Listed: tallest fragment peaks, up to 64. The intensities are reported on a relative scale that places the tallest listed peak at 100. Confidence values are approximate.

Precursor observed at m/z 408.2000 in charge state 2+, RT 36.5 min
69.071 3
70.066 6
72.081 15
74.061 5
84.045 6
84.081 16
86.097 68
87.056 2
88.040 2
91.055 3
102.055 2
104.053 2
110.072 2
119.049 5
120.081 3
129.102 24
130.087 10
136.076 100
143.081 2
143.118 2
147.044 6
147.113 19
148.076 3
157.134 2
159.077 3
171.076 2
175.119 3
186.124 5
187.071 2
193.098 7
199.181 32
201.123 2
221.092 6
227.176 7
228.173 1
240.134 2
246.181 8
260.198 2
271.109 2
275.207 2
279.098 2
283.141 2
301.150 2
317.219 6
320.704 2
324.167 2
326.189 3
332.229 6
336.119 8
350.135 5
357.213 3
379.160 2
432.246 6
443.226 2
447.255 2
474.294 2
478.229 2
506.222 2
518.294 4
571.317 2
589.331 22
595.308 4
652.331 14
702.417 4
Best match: YGYDAVK (99%)
Modified residues: none
Molecular formula: C38H54N8O12
Mass error: -0.8 ppm
Intensity explained: 50%
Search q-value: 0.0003
Source protein: Alpha-glucosidase (susB, D8DXY7)
Protein positions: 446-452
Neutral mass: 814.385 Da
Assigned peaks:
- imm. Y, 136.076
- y1-18, 129.102
- y1, 147.113
- imm. K-17, 84.081
- imm. V, 72.081
- y6, 652.331
- y1-17, 130.087
- y2, 246.181
- internal GYD, 336.119
- a2, 193.098
- b2, 221.092
- y3, 317.219
- y4, 432.246
- internal YDA, 350.135
- y5, 595.308
- imm. D, 88.040
- y2-18, 228.173

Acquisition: Species: Segatella baroniae B14. The sample: strain: B14; material: cells; medium: M2-B. Protein cleavage by trypsin. Note that the data were acquired on Q Exactive HF with HCD fragmentation.